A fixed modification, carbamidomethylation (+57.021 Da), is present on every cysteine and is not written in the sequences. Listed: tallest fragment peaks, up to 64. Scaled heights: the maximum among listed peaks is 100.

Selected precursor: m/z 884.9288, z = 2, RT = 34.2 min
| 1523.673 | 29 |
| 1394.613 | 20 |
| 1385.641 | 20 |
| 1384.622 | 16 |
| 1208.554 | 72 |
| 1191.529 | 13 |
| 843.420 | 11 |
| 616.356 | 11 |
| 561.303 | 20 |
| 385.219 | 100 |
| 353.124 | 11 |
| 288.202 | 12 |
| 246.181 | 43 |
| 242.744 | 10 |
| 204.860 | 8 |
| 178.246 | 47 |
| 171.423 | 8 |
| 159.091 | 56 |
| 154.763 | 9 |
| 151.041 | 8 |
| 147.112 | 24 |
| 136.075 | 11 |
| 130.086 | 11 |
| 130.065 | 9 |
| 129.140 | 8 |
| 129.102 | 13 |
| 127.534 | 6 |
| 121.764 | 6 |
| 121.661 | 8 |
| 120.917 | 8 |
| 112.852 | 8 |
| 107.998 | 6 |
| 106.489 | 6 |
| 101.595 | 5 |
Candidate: RIN[Deamidated]GGATATYSDWEVK
Estimated probability: 90%
Precursor error: +0.2 ppm | Intensity explained: 67% | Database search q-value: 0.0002 | Measured neutral mass: 1767.843 Da
Peak labels: 147.112 = y1, 246.181 = y2, 561.303 = y4, 1384.622 = y13, 385.219 = b3, 843.420 = b9, 1208.554 = b12, 1394.613 = b13, 1523.673 = b14, 129.102 = y1-H2O, 130.086 = y1-NH3, 1191.529 = b12-NH3, 136.075 = Y immonium, 159.091 = W immonium

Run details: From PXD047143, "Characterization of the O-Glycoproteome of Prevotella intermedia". Sample organism: Prevotella intermedia ATCC 25611 = DSM 20706. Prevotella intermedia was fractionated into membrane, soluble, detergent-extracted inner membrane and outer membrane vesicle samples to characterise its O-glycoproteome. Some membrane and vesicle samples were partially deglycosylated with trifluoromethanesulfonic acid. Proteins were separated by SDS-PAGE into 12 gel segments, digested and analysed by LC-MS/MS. The sample: strain: ATCC 25611. Protease for the digest: trypsin. The experiment used Orbitrap Fusion Lumos as its mass spectrometer.